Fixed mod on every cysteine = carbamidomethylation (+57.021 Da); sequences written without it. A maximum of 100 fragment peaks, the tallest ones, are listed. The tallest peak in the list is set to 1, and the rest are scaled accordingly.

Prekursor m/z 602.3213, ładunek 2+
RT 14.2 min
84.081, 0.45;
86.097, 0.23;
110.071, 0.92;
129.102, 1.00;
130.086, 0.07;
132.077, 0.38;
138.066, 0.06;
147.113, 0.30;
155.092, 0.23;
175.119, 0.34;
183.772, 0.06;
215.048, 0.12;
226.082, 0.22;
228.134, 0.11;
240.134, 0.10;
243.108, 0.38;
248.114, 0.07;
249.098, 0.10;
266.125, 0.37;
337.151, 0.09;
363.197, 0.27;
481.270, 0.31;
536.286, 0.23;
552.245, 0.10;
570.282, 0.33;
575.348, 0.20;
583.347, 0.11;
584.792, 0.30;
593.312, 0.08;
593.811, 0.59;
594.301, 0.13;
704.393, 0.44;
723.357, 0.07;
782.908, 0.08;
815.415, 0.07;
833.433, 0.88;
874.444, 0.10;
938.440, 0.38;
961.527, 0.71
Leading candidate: NQKEEIVSTR
Chance of being right: 0.99
Calculated monoisotopic mass: 1202.6255 Da
Matched intensity: 49%
Bond coverage: 6 of 9
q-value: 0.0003
Measured neutral mass: 1202.628 Da
Order not shown by the fragments: N1-Q2, I6-V7, S8-T9
Peak identities: {"immonium K-NH3": 84.081, "immonium L/I": 86.097, "y1": 175.119, "b2-NH3": 226.082, "b2": 243.108, "y3": 363.197, "y8 2+": 481.270, "y9-H2O 2+": 536.286, "y5": 575.348, "precursor-H2O 2+": 593.312, "precursor-NH3 2+": 593.811, "y6": 704.393, "y7-H2O": 815.415, "y7": 833.433, "y8": 961.527}

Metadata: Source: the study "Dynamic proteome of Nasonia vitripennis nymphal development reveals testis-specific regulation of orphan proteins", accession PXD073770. The sample was taken from Nasonia vitripennis. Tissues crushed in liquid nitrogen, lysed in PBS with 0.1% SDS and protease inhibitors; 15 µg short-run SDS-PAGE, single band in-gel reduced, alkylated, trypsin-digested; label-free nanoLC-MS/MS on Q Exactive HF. Proteolytic enzyme: trypsin. MS instrument: Q Exactive HF.